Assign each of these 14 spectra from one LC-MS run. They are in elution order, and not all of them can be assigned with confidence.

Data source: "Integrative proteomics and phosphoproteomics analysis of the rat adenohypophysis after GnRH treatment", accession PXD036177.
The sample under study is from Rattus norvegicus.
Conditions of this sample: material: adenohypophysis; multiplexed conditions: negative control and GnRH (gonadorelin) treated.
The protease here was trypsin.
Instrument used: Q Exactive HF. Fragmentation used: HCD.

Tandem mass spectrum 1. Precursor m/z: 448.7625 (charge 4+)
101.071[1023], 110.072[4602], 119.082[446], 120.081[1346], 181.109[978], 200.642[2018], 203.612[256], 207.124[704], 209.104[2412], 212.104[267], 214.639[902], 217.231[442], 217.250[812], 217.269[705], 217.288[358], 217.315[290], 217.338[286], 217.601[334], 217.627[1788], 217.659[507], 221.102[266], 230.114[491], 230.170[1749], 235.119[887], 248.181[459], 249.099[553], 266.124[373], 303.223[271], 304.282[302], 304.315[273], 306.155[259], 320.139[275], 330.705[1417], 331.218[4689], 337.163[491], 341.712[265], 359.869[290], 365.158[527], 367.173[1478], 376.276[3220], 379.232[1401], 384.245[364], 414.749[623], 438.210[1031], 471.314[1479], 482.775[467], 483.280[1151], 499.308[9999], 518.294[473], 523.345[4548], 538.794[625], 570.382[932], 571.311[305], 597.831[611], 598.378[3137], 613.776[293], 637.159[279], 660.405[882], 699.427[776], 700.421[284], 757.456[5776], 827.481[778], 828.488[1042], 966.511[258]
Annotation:
499.308,b3
757.456,y4
331.218,b1
110.072,H immonium
523.345,y2
376.276,y1
598.378,b4
209.104,internal-HA
230.170,cleaved tag
471.314,a3
367.173,internal-TQH
330.705,y3(2+)
379.232,y4(2+)
120.081,F immonium
483.280,y6(2+)
828.488,y5
438.210,internal-TQHA
101.071,Q immonium
181.109,internal-HA-CO
570.382,a4
235.119,internal-PH
660.405,y3
827.481,b6
699.427,b5
207.124,internal-PH-CO
538.794,y7-NH3(2+)
414.749,y5(2+)
597.831,y8(2+)
337.163,internal-QHA
230.114,internal-TQ
518.294,b8(2+)
482.775,b7(2+)
266.124,internal-QH
303.223,a1
212.104,internal-TQ-H2O
306.155,internal-HAP
Call: [+229.1629]-TPAVTQHAPHFK[+229.1629] - very strong
Molecular formula: C77[13C]8H132N20[15N]2O20 | Cleavages seen: 10 of 11 | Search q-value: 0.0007 | Termini: one end was not made by the enzyme | Order not fixed by the main ion series: P2-A3

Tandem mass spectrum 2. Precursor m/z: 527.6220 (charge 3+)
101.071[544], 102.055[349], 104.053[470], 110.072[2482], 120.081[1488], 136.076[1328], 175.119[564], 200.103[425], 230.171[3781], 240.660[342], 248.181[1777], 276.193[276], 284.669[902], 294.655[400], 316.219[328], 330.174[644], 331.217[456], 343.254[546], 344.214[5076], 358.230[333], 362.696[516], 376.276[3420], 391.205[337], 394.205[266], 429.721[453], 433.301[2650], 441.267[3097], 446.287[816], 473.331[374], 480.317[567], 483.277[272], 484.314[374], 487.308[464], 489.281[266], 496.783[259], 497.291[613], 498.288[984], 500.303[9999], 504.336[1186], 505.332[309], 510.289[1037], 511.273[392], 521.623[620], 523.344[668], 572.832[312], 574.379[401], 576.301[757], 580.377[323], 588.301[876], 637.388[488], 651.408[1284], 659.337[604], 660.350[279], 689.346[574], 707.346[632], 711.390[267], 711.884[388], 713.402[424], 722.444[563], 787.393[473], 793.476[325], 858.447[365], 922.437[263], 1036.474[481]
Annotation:
230.171,cleaved tag
376.276,y1
110.072,H immonium
120.081,F immonium
136.076,Y immonium
523.344,y2
521.623,precursor-H2O(3+)
480.317,b2
343.254,b1
362.696,b4(2+)
637.388,y3
102.055,E immonium
240.660,b2(2+)
391.205,b5(2+)
505.332,y2-H2O
Call: [+229.1629]-IHEN[+0.9840]GYNFK[+229.1629] - strong
Molecular formula: C67[13C]8H111N15[15N]2O20 | Cleavages seen: 7 of 8 | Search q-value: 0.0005 | Order not fixed by the main ion series: E3-N4

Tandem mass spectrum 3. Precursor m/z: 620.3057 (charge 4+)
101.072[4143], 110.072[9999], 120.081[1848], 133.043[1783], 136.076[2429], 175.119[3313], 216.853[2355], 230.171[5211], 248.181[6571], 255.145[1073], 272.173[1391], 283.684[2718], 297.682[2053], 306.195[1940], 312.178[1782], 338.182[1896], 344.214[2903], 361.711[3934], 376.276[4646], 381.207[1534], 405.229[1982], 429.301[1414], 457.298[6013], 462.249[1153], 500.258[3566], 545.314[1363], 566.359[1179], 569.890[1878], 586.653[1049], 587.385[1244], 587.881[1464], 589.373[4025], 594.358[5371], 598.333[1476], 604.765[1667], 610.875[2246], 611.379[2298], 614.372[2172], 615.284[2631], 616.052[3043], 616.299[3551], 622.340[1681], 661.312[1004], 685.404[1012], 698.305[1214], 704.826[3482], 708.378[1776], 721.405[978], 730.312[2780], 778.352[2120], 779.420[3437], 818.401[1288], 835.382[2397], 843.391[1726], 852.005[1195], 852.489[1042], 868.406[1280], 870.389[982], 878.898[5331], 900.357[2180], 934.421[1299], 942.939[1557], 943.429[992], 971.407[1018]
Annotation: no assignments
Call: none found

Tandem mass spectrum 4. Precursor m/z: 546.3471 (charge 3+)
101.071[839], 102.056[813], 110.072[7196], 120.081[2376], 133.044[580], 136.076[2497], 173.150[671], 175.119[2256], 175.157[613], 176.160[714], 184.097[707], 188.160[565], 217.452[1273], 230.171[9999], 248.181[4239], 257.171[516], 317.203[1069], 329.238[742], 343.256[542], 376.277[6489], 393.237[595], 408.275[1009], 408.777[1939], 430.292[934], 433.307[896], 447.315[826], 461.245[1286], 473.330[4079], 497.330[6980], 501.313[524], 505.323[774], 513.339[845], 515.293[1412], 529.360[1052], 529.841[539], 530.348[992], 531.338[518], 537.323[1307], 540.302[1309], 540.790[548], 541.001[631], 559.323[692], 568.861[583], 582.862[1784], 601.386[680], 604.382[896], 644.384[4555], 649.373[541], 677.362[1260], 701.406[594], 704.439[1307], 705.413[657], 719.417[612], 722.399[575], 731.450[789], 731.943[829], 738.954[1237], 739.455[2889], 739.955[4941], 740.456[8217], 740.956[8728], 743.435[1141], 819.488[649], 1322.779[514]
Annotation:
230.171,cleaved tag
497.330,y4(2+)
376.277,y1
644.384,b4
473.330,y2
136.076,Y immonium
582.862,b6(2+)
317.203,b1
529.360,b3
430.292,b2
604.382,y6(2+)
Call: [+229.1629]-SIVN[+0.9840]YK[+229.1629]PK[+229.1629] - very strong
Molecular formula: C68[13C]12H132N13[15N]3O19 | Cleavages seen: 6 of 7 | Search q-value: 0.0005 | Order not fixed by the main ion series: Y5-K6

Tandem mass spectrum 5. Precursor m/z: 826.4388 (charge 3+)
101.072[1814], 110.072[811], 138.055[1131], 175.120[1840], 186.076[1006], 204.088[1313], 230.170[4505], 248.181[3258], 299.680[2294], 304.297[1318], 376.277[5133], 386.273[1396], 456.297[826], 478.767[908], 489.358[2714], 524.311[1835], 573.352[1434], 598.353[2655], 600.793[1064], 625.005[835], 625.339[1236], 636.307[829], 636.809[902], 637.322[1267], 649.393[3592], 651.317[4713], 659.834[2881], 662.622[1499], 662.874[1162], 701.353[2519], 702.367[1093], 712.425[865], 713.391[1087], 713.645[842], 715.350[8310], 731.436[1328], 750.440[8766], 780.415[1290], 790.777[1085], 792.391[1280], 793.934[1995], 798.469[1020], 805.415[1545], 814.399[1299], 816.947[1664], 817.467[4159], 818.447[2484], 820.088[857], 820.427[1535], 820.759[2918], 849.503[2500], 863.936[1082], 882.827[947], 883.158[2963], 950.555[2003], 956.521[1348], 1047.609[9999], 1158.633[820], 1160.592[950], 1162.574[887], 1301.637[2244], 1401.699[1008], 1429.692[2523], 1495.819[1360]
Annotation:
1047.609,y7
750.440,y4
715.350,b10(2+)
376.277,y1
651.317,b9(2+)
230.170,cleaved tag
649.393,y3
820.759,precursor-NH3(3+) isotope
489.358,y2
598.353,b3
1429.692,b10
849.503,y5
299.680,b3(2+)
1301.637,b9
950.555,y6
524.311,y7(2+)
101.072,Q immonium
820.427,precursor-NH3(3+)
386.273,b1
956.521,b6
814.399,b12(2+)
863.936,b13(2+)
1401.699,a10
478.767,b6(2+)
1158.633,y8-NH3
Call: [+229.1629]-RPDC[+57.0215]VVC[+57.0215]GQQPTVTC[+57.0215]LK[+229.1629] selected as M+1 - very strong
Molecular formula: C98[13C]8H180N28[15N]2O31S3 | Cleavages seen: 11 of 16 | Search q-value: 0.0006 | Order not fixed by the main ion series: P2-D3, C4-V6, C7-Q9

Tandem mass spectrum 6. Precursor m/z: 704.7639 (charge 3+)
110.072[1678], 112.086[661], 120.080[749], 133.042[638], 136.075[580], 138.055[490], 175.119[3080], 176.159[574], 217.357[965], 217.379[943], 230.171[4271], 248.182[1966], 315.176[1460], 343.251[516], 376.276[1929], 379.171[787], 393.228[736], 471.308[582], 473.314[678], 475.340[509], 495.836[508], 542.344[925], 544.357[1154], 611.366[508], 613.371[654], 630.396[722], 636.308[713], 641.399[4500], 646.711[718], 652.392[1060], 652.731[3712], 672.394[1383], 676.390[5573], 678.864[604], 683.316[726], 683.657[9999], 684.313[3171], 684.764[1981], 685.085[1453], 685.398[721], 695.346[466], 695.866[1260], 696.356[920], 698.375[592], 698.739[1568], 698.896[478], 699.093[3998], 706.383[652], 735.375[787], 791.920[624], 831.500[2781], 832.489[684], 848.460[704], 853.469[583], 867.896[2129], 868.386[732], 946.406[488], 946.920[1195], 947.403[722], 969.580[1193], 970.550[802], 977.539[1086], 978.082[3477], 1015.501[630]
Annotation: no assignments
Call: not identified

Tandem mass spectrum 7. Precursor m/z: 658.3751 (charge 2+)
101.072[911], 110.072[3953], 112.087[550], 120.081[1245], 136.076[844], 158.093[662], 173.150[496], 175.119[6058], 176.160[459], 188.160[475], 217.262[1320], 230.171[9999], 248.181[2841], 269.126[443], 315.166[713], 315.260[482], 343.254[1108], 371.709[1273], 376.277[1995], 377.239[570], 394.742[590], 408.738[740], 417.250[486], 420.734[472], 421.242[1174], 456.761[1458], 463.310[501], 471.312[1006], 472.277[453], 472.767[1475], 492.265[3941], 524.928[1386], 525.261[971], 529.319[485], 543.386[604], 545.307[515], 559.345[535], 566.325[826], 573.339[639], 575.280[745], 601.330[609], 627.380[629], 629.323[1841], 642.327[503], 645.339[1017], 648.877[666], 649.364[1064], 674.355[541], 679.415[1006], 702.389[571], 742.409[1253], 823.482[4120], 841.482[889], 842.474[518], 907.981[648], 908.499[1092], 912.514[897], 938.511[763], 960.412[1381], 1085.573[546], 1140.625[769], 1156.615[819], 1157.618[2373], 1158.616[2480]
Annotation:
230.171,cleaved tag
175.119,y1
823.482,y7
110.072,H immonium
492.265,b2
629.323,b3
456.761,b6(2+)
371.709,b4(2+)
742.409,b4
120.081,F immonium
421.242,b5(2+)
649.364,precursor-NH3(2+)
912.514,b6
841.482,b5
1140.625,b8
938.511,y8
158.093,y1-NH3
573.339,y5
601.330,a3
377.239,b1
112.087,R-NH3 immonium
Call: [+229.1629]-FDHLVAVER selected as M+1 - very strong
Molecular formula: C57[13C]4H96N15[15N]O16 | Cleavages seen: 7 of 8 | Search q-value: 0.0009 | Order not fixed by the main ion series: V7-E8

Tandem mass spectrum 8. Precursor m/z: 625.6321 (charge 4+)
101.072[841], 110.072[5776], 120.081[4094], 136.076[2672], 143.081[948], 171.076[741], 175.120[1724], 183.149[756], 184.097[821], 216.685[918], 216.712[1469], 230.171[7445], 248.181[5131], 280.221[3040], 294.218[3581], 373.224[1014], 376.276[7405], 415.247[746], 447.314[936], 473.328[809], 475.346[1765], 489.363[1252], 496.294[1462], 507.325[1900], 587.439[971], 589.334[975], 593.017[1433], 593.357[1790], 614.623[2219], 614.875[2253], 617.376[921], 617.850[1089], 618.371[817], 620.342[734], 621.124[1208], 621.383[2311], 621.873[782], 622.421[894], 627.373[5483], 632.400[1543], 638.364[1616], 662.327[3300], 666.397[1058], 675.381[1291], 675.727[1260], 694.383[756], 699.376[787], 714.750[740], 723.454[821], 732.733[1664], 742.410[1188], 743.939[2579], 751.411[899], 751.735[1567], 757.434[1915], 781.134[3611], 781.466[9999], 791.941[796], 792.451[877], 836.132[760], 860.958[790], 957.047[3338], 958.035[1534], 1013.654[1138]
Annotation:
230.171,cleaved tag
376.276,y1
120.081,F immonium
294.218,b1(2+)
957.047,y13(2+)
743.939,y9(2+)
621.383,precursor-NH3(4+)
507.325,b5(2+)
475.346,y2
638.364,y13(3+)
496.294,y9(3+)
593.017,b10(3+)
675.727,b12(3+)
621.124,precursor-H2O(4+)
1013.654,b5
587.439,b1
622.421,y3
792.451,y10-H2O(2+)
723.454,y4
Call: [+229.1629]-K[+229.1629]PTLDK[+229.1629]PSAETFVK[+229.1629], carrying a sodium ion in place of a proton (+21.982 Da) at an undetermined site - weak

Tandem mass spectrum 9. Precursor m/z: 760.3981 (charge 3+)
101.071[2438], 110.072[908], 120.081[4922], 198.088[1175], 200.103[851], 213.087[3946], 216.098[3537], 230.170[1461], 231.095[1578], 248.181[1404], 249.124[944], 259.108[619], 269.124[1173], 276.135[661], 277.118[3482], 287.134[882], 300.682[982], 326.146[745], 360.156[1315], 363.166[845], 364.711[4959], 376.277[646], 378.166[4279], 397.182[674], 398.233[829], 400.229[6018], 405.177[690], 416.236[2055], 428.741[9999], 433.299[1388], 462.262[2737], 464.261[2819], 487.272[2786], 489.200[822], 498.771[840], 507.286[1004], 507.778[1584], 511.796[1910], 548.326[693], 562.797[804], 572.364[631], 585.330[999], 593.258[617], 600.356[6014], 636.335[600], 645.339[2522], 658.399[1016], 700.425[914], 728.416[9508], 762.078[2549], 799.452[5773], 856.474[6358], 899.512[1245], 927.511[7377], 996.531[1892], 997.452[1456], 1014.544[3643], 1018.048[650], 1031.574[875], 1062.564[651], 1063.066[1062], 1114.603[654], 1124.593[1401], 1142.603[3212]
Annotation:
120.081,F immonium
462.262,b6(2+)
645.339,y4-H2O
101.071,Q immonium
511.796,b7(2+)
230.170,cleaved tag
997.452,y7
433.299,y2
658.399,b4
585.330,b8(2+)
110.072,H immonium
398.233,b5(2+)
548.326,y3
376.277,y1
Call: [+229.1629]-SEVLHQVFISSC[+57.0215]DN[+0.9840]GK[+229.1629] - moderate

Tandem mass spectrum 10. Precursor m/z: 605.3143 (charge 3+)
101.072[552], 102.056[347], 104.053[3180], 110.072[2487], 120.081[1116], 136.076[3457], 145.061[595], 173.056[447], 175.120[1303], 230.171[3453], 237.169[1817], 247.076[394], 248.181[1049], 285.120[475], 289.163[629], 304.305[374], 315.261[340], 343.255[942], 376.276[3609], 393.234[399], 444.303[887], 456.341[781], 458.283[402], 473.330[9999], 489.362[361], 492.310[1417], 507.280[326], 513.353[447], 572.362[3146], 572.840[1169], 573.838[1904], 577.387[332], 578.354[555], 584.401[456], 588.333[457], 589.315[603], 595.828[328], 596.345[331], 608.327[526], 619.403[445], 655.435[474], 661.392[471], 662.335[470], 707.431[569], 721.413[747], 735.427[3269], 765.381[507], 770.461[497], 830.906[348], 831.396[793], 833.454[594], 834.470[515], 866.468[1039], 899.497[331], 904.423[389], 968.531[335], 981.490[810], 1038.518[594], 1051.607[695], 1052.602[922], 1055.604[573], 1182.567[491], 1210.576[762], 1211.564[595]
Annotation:
473.330,y2
376.276,y1
136.076,Y immonium
230.171,cleaved tag
735.427,b4
104.053,M immonium
572.362,b3
237.169,y2(2+)
866.468,b5
343.255,b1
444.303,b2
981.490,b6
1210.576,b9
145.061,internal-DG-CO
1038.518,b7
707.431,a4
101.072,Q immonium
1182.567,a9
661.392,y4
173.056,internal-DG
247.076,internal-MD
315.261,a1
Call: [+229.1629]-LTQYMDGN[+0.9840]GMPK[+229.1629] - very strong
Molecular formula: C73[13C]8H130N16[15N]2O24S2 | Cleavages seen: 11 of 11 | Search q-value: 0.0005 | Order not fixed by the main ion series: none

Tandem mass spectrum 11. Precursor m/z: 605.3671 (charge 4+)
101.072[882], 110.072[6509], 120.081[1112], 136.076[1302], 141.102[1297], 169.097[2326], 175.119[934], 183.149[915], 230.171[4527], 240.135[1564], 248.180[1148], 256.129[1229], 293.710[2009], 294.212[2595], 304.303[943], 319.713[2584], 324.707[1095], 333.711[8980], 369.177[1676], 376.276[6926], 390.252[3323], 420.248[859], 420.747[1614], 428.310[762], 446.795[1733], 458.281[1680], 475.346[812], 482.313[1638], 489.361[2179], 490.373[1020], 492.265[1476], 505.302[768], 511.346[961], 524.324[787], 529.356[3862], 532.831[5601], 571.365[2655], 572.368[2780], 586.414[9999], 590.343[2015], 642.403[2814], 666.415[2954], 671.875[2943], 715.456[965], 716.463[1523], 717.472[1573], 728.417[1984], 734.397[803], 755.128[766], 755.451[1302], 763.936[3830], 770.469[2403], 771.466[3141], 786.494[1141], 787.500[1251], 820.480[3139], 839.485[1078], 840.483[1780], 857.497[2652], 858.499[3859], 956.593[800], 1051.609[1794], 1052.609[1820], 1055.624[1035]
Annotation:
333.711,b4(2+)
110.072,H immonium
532.831,y7(2+)
230.171,cleaved tag
529.356,b3
763.936,y11(2+)
390.252,b5(2+)
820.480,y12(2+)
666.415,b4
671.875,y9(2+)
590.343,y8(2+)
728.417,y10(2+)
446.795,b6(2+)
482.313,b7(2+)
136.076,Y immonium
324.707,b4-H2O(2+)
511.346,b3-H2O
175.119,y1
101.072,Q immonium
428.310,b2
Call: [+229.1629]-VVTHLLALYN[+0.9840]QGHIK[+229.1629]PR - strong
Molecular formula: C106[13C]8H186N28[15N]2O27 | Cleavages seen: 10 of 16 | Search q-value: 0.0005 | Order not fixed by the main ion series: V1-V2, Q11-P16

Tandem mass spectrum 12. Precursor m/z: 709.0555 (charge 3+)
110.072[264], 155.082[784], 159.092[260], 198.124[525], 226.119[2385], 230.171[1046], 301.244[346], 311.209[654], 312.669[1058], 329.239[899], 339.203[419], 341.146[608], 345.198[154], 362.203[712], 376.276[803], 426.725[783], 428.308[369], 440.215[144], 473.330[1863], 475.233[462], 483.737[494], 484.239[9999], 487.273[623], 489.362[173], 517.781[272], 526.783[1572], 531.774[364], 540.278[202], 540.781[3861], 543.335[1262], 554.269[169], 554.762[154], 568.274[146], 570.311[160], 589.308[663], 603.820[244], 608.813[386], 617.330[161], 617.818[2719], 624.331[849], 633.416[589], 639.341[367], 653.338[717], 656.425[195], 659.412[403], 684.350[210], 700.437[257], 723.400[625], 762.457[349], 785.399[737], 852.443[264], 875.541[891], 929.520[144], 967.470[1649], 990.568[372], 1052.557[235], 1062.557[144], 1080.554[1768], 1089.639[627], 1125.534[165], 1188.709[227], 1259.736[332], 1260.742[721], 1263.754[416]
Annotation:
473.330,y2
230.171,cleaved tag
376.276,y1
785.399,b5
659.412,y3
159.092,W immonium
684.350,b4
1125.534,b8
570.311,b3
345.198,b1
Call: [+229.1629]-DPQNTPQDVQLWPK[+229.1629] selected as M+1 - strong
Molecular formula: C90[13C]8H152N22[15N]2O28 | Cleavages seen: 8 of 13 | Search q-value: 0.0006 | Order not fixed by the main ion series: P2-Q3, P6-D8, V9-L11

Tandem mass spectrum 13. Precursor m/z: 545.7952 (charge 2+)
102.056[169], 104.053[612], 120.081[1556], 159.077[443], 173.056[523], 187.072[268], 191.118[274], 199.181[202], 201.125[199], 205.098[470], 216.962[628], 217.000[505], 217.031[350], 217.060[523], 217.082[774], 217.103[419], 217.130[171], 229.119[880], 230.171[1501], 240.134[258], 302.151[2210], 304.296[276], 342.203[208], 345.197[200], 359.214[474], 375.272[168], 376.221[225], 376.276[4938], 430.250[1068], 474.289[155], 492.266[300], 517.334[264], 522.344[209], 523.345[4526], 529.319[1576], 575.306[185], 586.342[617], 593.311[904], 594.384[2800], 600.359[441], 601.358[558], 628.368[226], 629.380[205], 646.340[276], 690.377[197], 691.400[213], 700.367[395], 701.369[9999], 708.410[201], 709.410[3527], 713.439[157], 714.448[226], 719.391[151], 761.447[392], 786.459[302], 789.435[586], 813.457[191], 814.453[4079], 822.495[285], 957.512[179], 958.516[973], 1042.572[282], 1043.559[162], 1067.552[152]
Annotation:
302.151,y2
120.081,F immonium
230.171,cleaved tag
593.311,b3
789.435,b5
205.098,y1
492.266,b2
345.197,b1
575.306,b3-H2O
Call: [+229.1629]-DFTPVPW - moderate

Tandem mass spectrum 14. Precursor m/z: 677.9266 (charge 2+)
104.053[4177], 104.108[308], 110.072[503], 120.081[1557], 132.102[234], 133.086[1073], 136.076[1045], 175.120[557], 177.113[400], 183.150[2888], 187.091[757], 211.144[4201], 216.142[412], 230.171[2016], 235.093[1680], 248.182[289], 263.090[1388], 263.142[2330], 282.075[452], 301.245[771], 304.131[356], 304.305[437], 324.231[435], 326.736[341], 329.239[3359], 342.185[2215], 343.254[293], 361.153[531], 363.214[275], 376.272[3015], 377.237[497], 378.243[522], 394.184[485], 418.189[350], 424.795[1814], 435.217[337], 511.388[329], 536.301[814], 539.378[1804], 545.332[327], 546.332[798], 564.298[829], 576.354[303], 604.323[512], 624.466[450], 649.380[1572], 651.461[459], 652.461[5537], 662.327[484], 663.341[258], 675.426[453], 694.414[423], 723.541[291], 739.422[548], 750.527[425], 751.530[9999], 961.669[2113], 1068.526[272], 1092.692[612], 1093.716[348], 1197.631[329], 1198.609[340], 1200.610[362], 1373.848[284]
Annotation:
751.530,b5
652.461,b4
211.144,internal-PI
104.053,M immonium
329.239,b1
183.150,internal-PI-CO
263.142,y2
342.185,internal-PIM
961.669,b7
230.171,cleaved tag
539.378,b3
235.093,internal-MM-CO
263.090,internal-MM
301.245,a1
604.323,y5
394.184,y3
624.466,a4
324.231,internal-PII
511.388,a3
132.102,y1
Call: [+229.1629]-VPIIVPIMML - very strong
Molecular formula: C62[13C]4H116N11[15N]O13S2 | Cleavages seen: 7 of 9 | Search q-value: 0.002 | Termini: one end was not made by the enzyme | Order not fixed by the main ion series: P2-I3, P6-I7